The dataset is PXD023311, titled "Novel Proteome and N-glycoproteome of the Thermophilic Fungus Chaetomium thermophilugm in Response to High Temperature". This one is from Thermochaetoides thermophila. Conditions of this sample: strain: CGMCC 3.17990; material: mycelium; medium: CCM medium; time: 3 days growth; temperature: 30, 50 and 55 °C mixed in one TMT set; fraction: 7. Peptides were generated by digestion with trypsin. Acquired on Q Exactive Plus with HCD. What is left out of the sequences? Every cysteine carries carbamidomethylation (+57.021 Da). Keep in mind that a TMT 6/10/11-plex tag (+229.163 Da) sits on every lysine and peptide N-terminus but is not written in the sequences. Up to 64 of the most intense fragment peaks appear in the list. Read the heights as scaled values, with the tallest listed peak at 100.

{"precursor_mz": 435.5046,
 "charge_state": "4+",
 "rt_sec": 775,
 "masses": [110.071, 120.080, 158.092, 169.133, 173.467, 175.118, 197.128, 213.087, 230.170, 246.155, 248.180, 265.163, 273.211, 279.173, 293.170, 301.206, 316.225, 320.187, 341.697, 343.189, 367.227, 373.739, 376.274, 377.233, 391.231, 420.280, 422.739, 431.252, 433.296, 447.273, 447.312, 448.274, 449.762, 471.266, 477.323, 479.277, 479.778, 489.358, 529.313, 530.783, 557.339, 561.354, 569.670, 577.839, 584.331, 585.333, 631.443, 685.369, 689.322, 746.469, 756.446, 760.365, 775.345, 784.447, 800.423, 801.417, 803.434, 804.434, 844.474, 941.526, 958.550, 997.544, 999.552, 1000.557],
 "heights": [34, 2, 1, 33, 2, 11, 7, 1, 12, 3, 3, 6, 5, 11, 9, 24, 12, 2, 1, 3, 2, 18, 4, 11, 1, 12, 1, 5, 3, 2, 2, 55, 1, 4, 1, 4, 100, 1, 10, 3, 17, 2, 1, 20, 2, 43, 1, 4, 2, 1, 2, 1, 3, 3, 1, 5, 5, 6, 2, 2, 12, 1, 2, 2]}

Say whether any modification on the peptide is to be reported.
None.

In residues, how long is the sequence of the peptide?
11 residues.

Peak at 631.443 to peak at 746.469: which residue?
Spacing 115.026 -> aspartate (D), residue mass 115.027.

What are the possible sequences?
AFHPVPDDKVR
Assignment confidence: 0.99

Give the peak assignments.
175.118 y1 +R; 631.443 y3 +KV; 316.225 y3++; 746.469 y4 +D; 373.739 y4++; 431.252 y5++ +D; 958.550 y6 +P; 479.778 y6++; 320.187 y6+++; 529.313 y7++ +V; 577.839 y8++ +P; 301.206 b1 +A; 448.274 b2 +F; 585.333 b3 +H; 293.170 b3++; 341.697 b4++ +P; 391.231 b5++ +V; 158.092 y1-NH3; 844.474 y5-NH3; 422.739 y5-NH3++; 941.526 y6-NH3; 471.266 y6-NH3++; 273.211 a1; 420.280 a2; 557.339 a3; 169.133 PV-CO internal; 197.128 PV internal; 213.087 PD internal; 685.369 PDDK internal; 110.071 imm(H); 120.080 imm(F); 230.170 intact tag

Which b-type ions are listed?
b1, b2, b3, b4 and b5.

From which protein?
Phospholipase (CTHT_0038480, G0S8L2, Chaetomium thermophilum), residues 762 to 772.

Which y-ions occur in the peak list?
y1, y3, y4, y5, y6, y7 and y8.

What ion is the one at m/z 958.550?
The peak at m/z 958.550 belongs to y6, i.e. the last 6 residues (PDDKVR), charge 1+.